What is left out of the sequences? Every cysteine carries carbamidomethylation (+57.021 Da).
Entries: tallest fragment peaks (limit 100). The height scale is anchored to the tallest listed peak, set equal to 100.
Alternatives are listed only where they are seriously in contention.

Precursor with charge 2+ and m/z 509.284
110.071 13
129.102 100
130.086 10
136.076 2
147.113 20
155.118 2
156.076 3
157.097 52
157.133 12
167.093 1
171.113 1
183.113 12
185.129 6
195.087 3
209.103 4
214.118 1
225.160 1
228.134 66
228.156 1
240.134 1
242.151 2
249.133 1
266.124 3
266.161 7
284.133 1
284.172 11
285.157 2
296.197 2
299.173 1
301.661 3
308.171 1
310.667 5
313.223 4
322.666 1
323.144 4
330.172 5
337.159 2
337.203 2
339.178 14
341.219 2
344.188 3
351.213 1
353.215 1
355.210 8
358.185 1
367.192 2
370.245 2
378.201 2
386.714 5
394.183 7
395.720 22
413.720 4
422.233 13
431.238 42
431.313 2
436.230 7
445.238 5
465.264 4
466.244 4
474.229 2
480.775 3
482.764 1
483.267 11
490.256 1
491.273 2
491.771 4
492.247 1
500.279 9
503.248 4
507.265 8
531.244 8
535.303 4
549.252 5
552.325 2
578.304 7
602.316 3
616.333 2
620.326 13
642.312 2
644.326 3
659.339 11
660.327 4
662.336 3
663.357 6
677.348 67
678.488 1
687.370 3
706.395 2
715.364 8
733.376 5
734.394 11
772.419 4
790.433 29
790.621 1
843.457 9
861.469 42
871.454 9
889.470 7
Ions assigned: H immonium (110.071); a2 (129.102); y1-NH3 (130.086); y1 (147.113); b2 (157.097); int. AL-CO (157.133); int. GH-CO (167.093); int. VA (171.113); int. AL (185.129); int. GH (195.087); int. AH (209.103); b3 (228.134); int. ALG (242.151); int. HQ (266.124); y2-H2O (266.161); y2 (284.172); int. LGH (308.171); y5++ (310.667); a4 (313.223); int. GHQ (323.144); y6++ (339.178); b4 (341.219); y3 (355.210); int. GHQA (394.183); y7++ (395.720); y8++ (431.238); b9++ (436.230); y4-NH3 (466.244); y9++ (480.775); y4 (483.267); prec-H2O++ (500.279); b6 (535.303); y5 (620.326); y6-NH3 (660.327); b7 (663.357); y6 (677.348); a8 (706.395); b8 (734.394); y7 (790.433); a9 (843.457); y8 (861.469); b9 (871.454)
Match: GVALGHQAHK
How sure: 99%
Next best: n/a
Mods: none; Elemental formula: C44H72N16O12; Monoisotopic mass: 1016.5516 Da; Explained intensity: 78%; Bonds covered: 9 of 9; From protein: Glycine zipper domain-containing protein (RvY_10343-1, A0A1D1VCG1); Precursor neutral mass: 1016.553 Da; Peptide ends: one end was not made by the enzyme

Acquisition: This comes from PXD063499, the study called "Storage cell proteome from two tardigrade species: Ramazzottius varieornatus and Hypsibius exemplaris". The study's record names Ramazzottius varieornatus and Hypsibius exemplaris. Sample conditions: material: storage cells; treatment: starved 48 h. The protease used was trypsin. How were the spectra acquired? On Orbitrap Exploris 480, using HCD.